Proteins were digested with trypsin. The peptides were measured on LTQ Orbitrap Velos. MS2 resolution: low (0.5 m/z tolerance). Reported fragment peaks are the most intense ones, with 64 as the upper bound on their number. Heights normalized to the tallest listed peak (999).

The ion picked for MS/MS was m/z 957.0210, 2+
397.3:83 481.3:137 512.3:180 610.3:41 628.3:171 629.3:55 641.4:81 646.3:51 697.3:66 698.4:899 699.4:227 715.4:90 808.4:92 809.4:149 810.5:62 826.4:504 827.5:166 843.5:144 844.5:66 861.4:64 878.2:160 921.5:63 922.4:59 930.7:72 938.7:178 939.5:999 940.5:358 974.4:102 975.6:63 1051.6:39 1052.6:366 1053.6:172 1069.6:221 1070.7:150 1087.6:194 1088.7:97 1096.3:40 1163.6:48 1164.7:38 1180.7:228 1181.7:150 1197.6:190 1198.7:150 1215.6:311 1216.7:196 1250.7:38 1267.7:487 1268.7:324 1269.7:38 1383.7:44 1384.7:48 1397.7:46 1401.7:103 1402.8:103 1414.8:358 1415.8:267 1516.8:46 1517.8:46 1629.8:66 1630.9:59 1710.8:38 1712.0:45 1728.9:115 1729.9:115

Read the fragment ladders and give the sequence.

The precursor appears at m/z 957.0210 with charge 2+; its neutral mass is 1912.027 Da.

y ladder, starting at 19.018 for water plus a proton, read from the C-terminus:
y ion 397.3: +378.3 = unidentified residues
y ion 512.3: +115.0 = D
y ion 641.4: +129.1 = E
y ion 698.4: +57.0 = G
y ion 826.4: +128.0 = K/Q
y ion 939.5: +113.1 = L/I
y ion 1052.6: +113.1 = L/I
y ion 1180.7: +128.1 = K/Q
y ion 1267.7: +87.0 = S
y ion 1414.8: +147.1 = F
Between the last y ion and the whole peptide (MH+): 498.2 = unidentified residues

b series, N-terminal end first, starting from the mass of a proton (1.007):
b ion 646.3: +645.3 = unidentified residues
b ion 861.4: +215.1 = possibly K/Q + S, or N + T
b ion 974.4: +113.0 = L/I
b ion 1087.6: +113.2 = L/I
b ion 1215.6: +128.0 = K/Q
b ion 1401.7: +186.1 = possibly W, or A + D, or E + G, or S + V
b ion 1516.8: +115.1 = D
b ion 1629.8: +113.0 = L/I
b ion 1728.9: +99.1 = V
Subtracting water and the last b ion from MH+: 166.1 = unidentified residues

Reading, N- to C-terminus: (498.2 Da)FS(K/Q)LL(K/Q)GEDLV(166.1 Da) (unresolved stretches are given as masses). L = Leu or Ile.

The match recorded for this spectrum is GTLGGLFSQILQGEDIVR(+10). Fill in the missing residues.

- GTLGGL: calculated 498.280, observed 498.2
- R(+10): calculated 166.109, observed 166.1
Calculated mass 1912.029 Da; observed 1912.027 Da.

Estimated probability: 99%
Identified fragments: 397.3 (y3), 481.3 (b6-H2O), 512.3 (y4), 628.3 (b7-H2O), 641.4 (y5), 646.3 (b7), 698.4 (y6), 699.4 (y6 iso1), 715.4 (b8-H2O), 808.4 (y7-H2O), 809.4 (y7-NH3), 810.5 (y7-NH3 iso1), 826.4 (y7), 827.5 (y7 iso1), 843.5 (b9-H2O), 861.4 (b9), 878.2 (y16++), 921.5 (y8-H2O), 939.5 (y8), 940.5 (y8 iso1), 974.4 (b10), 975.6 (b10 iso1), 1052.6 (y9), 1053.6 (y9 iso1), 1069.6 (b11-H2O), 1070.7 (b11-H2O iso1), 1087.6 (b11), 1088.7 (b11 iso1), 1163.6 (y10-NH3), 1164.7 (y10-NH3 iso1), 1180.7 (y10), 1181.7 (y10 iso1), 1197.6 (b12-H2O), 1215.6 (b12), 1216.7 (b12 iso1), 1250.7 (y11-NH3), 1267.7 (y11), 1268.7 (y11 iso1), 1383.7 (b14-H2O), 1384.7 (b14-NH3), 1397.7 (y12-NH3), 1401.7 (b14), 1402.8 (b14 iso1), 1414.8 (y12), 1415.8 (y12 iso1), 1516.8 (b15), 1517.8 (b15 iso1), 1629.8 (b16), 1630.9 (b16 iso1), 1710.8 (b17-H2O), 1712.0 (b17-NH3), 1728.9 (b17), 1729.9 (b17 iso1)